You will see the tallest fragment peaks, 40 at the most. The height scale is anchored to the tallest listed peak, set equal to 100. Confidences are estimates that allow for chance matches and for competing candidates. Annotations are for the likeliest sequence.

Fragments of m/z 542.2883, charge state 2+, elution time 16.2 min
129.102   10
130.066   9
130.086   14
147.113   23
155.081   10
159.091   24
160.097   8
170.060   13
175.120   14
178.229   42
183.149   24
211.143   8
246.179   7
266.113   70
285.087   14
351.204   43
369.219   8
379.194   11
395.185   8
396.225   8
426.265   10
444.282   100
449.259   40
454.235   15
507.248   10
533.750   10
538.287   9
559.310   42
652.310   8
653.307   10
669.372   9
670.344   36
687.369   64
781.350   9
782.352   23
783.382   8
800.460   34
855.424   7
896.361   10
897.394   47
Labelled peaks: 444.282 (y4) | 266.113 (b3-H2O) | 687.369 (y6) | 559.310 (y5) | 449.259 (y8++) | 670.344 (y6-NH3) | 800.460 (y7) | 183.149 (int. PL-CO) | 147.113 (y1) | 130.086 (y1-NH3) | 379.194 (b4-H2O) | 426.265 (y4-H2O) | 507.248 (b5-H2O) | 155.081 (int. GP) | 129.102 (y1-H2O) | 396.225 (int. GPLQ) | 211.143 (int. PL) | 246.179 (y2)
Likeliest peptide: EGPLQDPTVK
Estimated confidence: secure, 99%
Not ruled out: none
Calculated monoisotopic mass: 1082.5608 Da
Bond coverage: 7 of 9
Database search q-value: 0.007

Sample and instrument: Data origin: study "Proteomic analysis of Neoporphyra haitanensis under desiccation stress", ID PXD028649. Taxonomy: Pyropia haitanensis. The sample: material: thalli; treatment: desiccation to 5% relative water content. The digesting enzyme was trypsin. The mass spectrometer used was Orbitrap Fusion Lumos, with HCD as the fragmentation method.